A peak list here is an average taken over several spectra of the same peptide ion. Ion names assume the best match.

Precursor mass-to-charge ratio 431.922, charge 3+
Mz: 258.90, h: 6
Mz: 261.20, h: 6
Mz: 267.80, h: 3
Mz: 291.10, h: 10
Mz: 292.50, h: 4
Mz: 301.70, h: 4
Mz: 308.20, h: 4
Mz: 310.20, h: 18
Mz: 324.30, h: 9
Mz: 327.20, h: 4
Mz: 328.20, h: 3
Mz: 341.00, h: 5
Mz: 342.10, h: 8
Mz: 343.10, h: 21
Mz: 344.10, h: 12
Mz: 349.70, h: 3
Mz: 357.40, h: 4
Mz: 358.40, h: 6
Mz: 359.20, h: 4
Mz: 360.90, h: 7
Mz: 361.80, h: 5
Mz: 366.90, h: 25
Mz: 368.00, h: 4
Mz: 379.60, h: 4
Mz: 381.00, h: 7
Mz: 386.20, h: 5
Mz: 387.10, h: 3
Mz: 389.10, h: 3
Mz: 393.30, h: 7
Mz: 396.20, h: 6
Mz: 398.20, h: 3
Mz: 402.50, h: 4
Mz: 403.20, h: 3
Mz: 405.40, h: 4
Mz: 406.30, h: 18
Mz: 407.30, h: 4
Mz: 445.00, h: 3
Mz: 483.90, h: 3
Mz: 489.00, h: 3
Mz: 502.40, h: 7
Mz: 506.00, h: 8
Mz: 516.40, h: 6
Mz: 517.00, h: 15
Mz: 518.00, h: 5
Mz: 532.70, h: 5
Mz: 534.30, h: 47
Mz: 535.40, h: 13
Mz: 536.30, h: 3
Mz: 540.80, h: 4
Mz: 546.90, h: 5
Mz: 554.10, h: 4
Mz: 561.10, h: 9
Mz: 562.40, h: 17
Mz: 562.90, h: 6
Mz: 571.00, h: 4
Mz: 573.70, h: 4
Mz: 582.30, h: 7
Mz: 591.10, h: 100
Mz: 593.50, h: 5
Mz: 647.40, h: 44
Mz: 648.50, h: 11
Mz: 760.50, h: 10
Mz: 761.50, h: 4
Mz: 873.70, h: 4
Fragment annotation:
291.10: y3
324.30: y6++ or b6++
406.30: y4
407.30: y4 13C
506.00: y9++
534.30: y5
535.40: y5 13C
562.40: y10++
591.10: y11++
647.40: y6 or b6
760.50: b7 or y7
Potential peptides:
  IGLHLLIQDSGK (99%)
Mods: none; Chemical formula: C58H100N16O17; Bonds covered: 6 of 11; Protein: Meiotically up-regulated gene 190 protein (mug190, Q9USG8); Position in protein: 559-570; Species: Schizosaccharomyces pombe

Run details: The analysed material came from Schizosaccharomyces pombe. Precursors were fragmented using CID. Fragments were measured at unit resolution, so match them within 0.5 m/z.